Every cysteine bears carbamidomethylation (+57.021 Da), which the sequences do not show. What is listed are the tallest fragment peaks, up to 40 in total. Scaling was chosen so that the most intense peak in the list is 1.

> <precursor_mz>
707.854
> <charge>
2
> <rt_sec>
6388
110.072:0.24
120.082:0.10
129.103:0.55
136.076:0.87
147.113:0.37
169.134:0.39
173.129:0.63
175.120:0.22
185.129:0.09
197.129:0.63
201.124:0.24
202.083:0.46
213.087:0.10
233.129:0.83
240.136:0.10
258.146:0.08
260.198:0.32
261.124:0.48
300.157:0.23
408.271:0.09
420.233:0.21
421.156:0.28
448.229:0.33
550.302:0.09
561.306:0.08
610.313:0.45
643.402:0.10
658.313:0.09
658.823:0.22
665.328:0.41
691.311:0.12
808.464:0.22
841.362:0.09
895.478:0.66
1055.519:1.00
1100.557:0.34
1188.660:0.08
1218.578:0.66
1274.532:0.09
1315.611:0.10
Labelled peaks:
- y1 +K, 147.113
- y4 +CFR, 610.313
- y6 +VV, 808.464
- y7 +S, 895.478
- y8 +C, 1055.519
- y9 +Y, 1218.578
- y10 +P, 1315.611
- y10^2+, 658.313
- b2 +VP, 197.129
- y1-18, 129.103
- a2, 169.134
- PY-28 internal, 233.129
- PY internal, 261.124
- PYC internal, 421.156
- F immonium, 120.082
- Y immonium, 136.076
ID: VPYCSVVCFRK
Estimated confidence: 0.99
Molecular formula: C63H99N17O16S2
Theoretical neutral mass: 1413.6897 Da
Precursor neutral mass: 1413.693 Da

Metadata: Species sampled: Homo sapiens. The sample: strain: HEK293T; material: cells; method: Q Exactive, data-dependent MS/MS. The protease here was trypsin. Fragmentation mode: HCD.